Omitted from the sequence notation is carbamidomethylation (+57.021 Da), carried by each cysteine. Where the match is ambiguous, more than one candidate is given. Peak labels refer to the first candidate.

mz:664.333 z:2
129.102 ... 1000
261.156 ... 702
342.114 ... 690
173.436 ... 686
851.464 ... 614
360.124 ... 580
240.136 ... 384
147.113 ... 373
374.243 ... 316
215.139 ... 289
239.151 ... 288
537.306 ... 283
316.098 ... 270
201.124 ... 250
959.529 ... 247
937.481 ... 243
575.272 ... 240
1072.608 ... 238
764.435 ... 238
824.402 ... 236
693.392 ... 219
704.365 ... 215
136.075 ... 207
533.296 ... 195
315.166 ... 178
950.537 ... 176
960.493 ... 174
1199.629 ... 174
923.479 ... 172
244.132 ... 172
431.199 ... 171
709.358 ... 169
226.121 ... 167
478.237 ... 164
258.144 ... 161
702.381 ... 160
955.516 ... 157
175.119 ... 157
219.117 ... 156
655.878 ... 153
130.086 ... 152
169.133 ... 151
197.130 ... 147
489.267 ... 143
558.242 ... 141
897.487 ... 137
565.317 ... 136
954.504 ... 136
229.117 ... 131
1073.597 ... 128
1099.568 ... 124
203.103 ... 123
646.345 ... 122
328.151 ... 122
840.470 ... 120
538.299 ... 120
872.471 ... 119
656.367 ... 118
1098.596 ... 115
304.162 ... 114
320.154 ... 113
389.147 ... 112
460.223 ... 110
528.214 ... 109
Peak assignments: y1 (147.113) | y2 (261.156) | y3 (374.243) | y4 (537.306) | y6 (693.392) | y7 (764.435) | y8 (851.464) | y9 (950.537) | y1-H2O (129.102) | y1-NH3 (130.086) | y2-NH3 (244.132) | b3-H2O (360.124) | a2 (203.103) | internal VSA-H2O (240.136) | internal VSA (258.144) | internal VSAG (315.166) | immonium Y (136.075)
Top hit: ETM[Oxidation]VSAGVYINK (99%)
Chemical formula: C57H94N14O20S
Calculated monoisotopic mass: 1326.6490 Da
Explained intensity: 40%
Backbone bonds with an ion: 8 of 11
Protein's organism: Fusobacterium nucleatum
Order not fixed by the main ion series: E1-M3, G7-V8

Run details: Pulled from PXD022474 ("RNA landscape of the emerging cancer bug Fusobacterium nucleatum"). Sample organism: Fusobacterium nucleatum subsp. nucleatum ATCC 23726. Protease: trypsin. The instrument in this experiment was Orbitrap Fusion; ions were fragmented by HCD.